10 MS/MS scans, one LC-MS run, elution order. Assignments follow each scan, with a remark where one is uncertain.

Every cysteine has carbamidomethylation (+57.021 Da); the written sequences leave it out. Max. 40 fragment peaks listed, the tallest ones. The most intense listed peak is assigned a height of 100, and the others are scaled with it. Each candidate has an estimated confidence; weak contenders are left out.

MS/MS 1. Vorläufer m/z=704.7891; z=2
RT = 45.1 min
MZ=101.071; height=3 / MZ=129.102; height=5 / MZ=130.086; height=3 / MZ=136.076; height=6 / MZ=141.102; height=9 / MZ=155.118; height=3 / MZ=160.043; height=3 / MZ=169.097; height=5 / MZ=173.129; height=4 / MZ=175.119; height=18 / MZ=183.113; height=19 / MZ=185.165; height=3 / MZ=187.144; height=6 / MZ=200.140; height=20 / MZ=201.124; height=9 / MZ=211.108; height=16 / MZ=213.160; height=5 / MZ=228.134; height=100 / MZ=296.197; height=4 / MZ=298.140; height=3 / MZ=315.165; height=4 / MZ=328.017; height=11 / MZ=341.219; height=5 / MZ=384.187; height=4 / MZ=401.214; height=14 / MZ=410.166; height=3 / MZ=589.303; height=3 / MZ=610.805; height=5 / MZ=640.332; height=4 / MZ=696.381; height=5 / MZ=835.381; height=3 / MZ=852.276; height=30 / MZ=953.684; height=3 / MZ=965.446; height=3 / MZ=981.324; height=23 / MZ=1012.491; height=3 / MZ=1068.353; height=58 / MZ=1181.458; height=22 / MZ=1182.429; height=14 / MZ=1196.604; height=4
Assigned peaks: no assignments
Possible sequences: no reliable match
Measured neutral mass: 1407.564 Da

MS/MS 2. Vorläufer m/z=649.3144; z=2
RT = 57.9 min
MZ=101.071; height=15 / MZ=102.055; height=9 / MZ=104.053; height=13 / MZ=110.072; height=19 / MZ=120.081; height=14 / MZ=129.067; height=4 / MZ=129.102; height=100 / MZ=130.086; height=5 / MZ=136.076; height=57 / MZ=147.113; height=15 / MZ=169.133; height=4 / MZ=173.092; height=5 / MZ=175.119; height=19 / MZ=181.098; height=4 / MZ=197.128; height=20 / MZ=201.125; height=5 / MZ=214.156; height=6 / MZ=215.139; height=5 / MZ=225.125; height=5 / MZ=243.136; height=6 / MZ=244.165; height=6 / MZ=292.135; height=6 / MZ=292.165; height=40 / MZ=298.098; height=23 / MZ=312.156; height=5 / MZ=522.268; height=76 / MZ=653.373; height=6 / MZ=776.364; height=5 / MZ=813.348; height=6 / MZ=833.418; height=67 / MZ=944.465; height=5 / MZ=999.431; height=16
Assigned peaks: no assignments
Possible sequences: unidentified
Measured neutral mass: 1296.614 Da

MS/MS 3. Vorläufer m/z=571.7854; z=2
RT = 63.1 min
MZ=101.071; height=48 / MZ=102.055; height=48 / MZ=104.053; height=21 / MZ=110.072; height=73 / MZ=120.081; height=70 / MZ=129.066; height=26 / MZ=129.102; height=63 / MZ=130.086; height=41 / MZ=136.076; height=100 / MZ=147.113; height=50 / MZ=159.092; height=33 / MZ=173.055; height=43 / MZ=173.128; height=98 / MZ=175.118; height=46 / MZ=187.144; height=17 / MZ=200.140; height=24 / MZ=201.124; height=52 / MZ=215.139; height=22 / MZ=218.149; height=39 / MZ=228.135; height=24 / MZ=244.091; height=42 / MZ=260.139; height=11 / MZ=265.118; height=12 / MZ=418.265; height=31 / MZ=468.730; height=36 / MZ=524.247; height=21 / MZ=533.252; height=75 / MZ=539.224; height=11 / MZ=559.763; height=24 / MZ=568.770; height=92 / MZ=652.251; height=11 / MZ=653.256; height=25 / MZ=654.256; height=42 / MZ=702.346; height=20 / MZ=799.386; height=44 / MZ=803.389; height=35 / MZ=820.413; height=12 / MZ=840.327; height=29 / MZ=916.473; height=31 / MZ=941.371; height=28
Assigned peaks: no assignments
Possible sequences: not identified
Measured neutral mass: 1141.556 Da

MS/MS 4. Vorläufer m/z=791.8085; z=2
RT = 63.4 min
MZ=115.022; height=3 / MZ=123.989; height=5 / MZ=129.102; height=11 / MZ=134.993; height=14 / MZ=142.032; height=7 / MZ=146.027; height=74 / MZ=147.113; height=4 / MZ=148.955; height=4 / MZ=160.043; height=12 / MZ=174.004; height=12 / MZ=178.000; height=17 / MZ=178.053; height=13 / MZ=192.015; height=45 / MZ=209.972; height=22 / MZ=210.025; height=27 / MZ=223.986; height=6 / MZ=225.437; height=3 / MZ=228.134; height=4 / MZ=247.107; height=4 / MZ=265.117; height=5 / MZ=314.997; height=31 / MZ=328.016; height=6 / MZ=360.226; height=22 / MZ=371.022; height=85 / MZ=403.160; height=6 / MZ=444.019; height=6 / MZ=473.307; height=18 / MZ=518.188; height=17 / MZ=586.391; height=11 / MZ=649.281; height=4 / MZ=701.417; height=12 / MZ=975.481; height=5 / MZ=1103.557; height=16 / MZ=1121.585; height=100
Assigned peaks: no assignments
Possible sequences: unassigned
Measured neutral mass: 1581.602 Da

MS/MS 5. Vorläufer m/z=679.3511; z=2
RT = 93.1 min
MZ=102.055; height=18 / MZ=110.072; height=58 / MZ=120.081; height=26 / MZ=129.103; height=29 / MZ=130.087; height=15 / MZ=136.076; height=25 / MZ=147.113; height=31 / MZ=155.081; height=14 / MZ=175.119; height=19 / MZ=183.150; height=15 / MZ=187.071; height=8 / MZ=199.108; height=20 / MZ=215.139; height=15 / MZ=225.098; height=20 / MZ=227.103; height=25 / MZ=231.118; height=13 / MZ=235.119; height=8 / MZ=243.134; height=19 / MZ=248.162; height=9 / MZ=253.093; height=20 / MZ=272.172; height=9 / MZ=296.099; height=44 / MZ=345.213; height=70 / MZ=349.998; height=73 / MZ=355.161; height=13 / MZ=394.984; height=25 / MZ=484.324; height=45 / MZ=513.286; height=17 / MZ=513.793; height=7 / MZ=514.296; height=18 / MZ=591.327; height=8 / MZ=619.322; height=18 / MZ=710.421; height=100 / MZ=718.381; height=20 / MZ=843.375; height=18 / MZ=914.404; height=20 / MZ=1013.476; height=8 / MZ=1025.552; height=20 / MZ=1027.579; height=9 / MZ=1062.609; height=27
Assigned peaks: no assignments
Possible sequences: unassigned
Measured neutral mass: 1356.688 Da

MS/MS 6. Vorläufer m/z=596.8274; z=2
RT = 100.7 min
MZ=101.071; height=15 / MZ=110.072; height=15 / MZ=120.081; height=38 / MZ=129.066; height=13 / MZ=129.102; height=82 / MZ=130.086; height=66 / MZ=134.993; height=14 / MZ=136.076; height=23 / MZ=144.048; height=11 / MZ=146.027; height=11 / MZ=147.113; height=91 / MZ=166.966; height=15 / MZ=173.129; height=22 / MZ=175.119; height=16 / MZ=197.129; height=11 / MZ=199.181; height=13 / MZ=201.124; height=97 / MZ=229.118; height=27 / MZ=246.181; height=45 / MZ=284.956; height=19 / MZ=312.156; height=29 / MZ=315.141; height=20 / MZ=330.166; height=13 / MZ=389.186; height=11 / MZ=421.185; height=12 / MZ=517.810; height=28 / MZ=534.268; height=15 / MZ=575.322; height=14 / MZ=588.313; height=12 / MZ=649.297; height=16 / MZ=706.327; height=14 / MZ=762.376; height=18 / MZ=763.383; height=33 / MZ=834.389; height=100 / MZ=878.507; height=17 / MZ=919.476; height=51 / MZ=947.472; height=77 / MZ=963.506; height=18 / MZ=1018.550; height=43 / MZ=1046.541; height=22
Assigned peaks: y1-H2O at 129.102, y1-NH3 at 130.086, y1 at 147.113, y2 at 246.181, b3 at 389.186, parent-NH3^2 at 588.313, a8 at 919.476, b8 at 947.472, a9 at 1018.550, b9 at 1046.541
Possible sequences: {"KMELLMNSVK": "30%"}
Measured neutral mass: 1191.640 Da

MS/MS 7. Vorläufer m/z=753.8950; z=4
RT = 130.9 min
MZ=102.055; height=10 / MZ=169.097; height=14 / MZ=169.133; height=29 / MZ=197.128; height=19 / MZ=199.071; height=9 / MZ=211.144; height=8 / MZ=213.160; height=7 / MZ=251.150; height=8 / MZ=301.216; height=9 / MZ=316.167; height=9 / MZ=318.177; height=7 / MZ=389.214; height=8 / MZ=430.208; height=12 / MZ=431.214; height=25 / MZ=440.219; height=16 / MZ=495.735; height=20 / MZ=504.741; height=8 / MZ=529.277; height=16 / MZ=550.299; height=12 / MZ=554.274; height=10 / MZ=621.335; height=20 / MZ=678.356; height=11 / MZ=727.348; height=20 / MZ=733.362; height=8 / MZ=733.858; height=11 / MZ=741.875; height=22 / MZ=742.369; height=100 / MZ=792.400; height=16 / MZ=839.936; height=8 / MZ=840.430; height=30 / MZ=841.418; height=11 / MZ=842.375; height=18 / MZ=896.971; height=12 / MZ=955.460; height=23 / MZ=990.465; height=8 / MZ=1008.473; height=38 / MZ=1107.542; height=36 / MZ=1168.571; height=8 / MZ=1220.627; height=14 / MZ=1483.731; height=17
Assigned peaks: no assignments
Possible sequences: no peptide assigned
Measured neutral mass: 3011.551 Da

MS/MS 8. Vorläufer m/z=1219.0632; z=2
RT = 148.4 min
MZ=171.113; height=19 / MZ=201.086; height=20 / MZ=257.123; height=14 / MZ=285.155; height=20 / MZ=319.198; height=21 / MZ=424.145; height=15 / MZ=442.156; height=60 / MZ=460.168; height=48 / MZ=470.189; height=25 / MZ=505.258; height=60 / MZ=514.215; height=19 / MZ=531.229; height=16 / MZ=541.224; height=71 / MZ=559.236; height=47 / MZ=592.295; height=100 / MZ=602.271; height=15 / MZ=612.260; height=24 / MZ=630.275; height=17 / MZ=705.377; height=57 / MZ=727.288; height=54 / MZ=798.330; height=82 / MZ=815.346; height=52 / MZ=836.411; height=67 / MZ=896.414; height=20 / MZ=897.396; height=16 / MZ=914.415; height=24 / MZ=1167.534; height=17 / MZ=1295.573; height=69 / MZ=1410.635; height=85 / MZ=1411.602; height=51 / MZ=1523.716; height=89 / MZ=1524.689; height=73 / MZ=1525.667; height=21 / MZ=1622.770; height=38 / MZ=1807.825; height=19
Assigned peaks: b8 at 914.415, y12 at 1410.635, y13 at 1523.716
Possible sequences: {"YSLSPDNHLEDGIMNMANFLR": "50%"}
Measured neutral mass: 2436.112 Da

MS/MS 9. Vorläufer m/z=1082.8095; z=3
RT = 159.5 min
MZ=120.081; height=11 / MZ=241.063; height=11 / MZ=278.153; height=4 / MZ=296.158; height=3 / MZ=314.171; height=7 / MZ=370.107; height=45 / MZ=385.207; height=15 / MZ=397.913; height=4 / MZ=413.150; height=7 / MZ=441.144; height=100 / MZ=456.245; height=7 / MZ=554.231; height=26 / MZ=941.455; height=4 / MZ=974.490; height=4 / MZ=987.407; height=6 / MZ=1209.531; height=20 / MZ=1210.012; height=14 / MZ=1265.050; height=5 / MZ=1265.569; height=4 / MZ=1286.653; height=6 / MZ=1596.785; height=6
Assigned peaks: no assignments
Possible sequences: no confident match
Measured neutral mass: 3245.407 Da

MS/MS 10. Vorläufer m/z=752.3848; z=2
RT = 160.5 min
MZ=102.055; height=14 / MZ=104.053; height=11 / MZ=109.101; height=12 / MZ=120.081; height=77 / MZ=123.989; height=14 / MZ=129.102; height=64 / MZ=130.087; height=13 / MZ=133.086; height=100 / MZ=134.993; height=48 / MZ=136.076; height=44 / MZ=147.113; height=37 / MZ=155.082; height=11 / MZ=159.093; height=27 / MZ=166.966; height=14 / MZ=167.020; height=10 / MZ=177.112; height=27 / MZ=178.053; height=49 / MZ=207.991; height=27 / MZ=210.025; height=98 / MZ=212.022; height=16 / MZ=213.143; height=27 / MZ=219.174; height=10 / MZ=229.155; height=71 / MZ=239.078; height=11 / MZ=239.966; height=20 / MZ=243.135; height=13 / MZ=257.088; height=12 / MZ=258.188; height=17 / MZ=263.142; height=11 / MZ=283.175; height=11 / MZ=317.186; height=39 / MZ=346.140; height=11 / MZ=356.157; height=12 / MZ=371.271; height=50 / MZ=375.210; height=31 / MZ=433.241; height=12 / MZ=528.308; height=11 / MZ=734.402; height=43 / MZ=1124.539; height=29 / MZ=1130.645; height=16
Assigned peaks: no assignments
Possible sequences: no reliable match
Measured neutral mass: 1502.755 Da

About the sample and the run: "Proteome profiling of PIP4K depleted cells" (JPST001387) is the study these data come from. The sample was sourced from Homo sapiens. The study asks which proteins act downstream of the PIP4K lipid kinases, which are linked to growth, metabolism and genome integrity. PIP4K2A, PIP4K2B or both were depleted in U2OS osteosarcoma cells and whole proteomes were compared with controls by LC-MS/MS, in four groups of three replicates. Recorded for this sample: strain: U2OS; material: cells. The proteins underwent trypsin digestion. The peptides were measured on Q Exactive.